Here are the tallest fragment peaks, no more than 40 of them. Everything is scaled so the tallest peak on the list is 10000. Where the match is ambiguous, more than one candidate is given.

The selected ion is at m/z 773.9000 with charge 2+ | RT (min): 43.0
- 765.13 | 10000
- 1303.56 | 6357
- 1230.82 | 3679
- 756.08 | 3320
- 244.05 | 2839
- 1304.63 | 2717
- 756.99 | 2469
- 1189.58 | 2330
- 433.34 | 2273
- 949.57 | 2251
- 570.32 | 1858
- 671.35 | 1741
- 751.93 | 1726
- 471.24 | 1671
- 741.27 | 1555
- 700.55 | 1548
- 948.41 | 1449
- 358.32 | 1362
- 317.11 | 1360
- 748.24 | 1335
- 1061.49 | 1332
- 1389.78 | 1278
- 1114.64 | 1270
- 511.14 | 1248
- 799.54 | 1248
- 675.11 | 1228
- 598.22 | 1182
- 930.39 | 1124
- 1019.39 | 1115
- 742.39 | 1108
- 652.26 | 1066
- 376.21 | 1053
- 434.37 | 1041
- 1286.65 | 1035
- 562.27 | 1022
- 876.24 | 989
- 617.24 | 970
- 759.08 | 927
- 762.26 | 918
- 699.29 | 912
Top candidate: [TMT6plex]-QLTVQMMQNPQ
Match probability: 0.99
Runners-up: -
PTMs: a TMT 6/10/11-plex tag on the N-terminus
Calculated monoisotopic mass: 1545.7846 Da
Explained intensity: 47%
Bond coverage: 6 of 10
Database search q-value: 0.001
Protein's organism: Homo sapiens
Measured neutral mass: 1545.785 Da
Peak annotations: 244.05: y2 | 471.24: b2 | 617.24: y5 | 671.35: b4 | 748.24: y6 | 765.13: p-H2O²⁺ | 799.54: b5 | 876.24: y7 | 930.39: b6 | 1061.49: b7 | 1189.58: b8 or y10 | 1286.65: b9-NH3 | 1303.56: b9 | 1304.63: b9 isotope

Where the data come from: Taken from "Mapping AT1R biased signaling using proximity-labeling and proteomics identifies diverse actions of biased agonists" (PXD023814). Organism: Homo sapiens. Sample details: material: cells (streptavidin-enriched proximity-labeled proteins); genotype: doxycycline-inducible AT1R-APEX overexpression; extract: biotin-streptavidin enrichment; method: TMT multiplexed labeling, Orbitrap. Digestion enzyme: trypsin. Peptide fragmentation: CID. Expect fragment mass errors of up to 0.5 m/z.